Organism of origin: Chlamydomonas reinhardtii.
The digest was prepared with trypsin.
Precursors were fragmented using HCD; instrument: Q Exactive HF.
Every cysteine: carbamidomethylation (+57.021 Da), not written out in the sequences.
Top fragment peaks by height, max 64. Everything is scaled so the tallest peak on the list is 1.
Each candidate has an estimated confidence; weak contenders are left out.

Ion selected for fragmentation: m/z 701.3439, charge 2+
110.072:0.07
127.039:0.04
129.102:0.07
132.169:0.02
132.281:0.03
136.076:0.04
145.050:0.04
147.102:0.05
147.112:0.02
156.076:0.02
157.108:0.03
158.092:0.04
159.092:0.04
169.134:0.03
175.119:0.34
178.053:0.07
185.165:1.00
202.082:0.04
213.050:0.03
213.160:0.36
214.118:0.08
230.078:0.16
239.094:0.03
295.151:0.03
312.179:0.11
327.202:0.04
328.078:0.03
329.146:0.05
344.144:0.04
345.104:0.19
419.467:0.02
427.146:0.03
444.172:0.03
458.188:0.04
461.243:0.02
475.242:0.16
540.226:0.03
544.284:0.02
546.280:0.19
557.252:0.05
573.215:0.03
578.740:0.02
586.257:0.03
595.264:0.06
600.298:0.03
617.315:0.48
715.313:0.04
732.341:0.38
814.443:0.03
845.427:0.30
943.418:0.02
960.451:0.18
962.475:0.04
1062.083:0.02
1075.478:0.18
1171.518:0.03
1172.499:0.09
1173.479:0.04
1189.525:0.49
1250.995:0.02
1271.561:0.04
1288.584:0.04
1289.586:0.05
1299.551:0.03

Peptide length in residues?
Peptide length = 12 residues.

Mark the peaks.
175.12 (y(1)), 312.18 (y(2)), 475.24 (y(3)), 546.28 (y(4)), 617.32 (y(5)), 732.34 (y(6)), 845.43 (y(7)), 960.45 (y(8)), 1075.48 (y(9)), 1189.53 (y(10)), 595.26 (y(10) 2+), 1288.58 (y(11)), 213.16 (b(2)), 327.20 (b(3)), 557.25 (b(5)), 157.11 (y(1)-H2O), 158.09 (y(1)-NH3), 295.15 (y(2)-NH3), 715.31 (y(6)-NH3), 943.42 (y(8)-NH3), 1171.52 (y(10)-H2O), 1172.50 (y(10)-NH3), 586.26 (y(10)-H2O 2+), 1271.56 (y(11)-NH3), 540.23 (b(5)-NH3), 185.17 (a(2)), 202.08 (ND-CO internal), 214.12 (VN internal), 230.08 (ND internal), 329.15 (VND internal), 344.14 (DDL internal), 345.10 (NDD internal), 444.17 (VNDD internal), 458.19 (NDDL internal), 110.07 (immonium H), 136.08 (immonium Y), 1289.59 (y(11) 13C)

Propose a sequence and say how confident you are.
IVNDDLDAAYHR
Estimated confidence: very strong

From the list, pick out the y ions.
y1, y2, y3, y4, y5, y6, y7, y8, y9, y10 and y11.

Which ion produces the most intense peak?
It is a(2) at m/z 185.165: the first 2 residues (IV), charge 1+, minus CO.

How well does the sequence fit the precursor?
Compared with the calculated m/z (701.3415), the error amounts to +3.4 ppm.

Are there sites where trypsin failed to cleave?
Zero.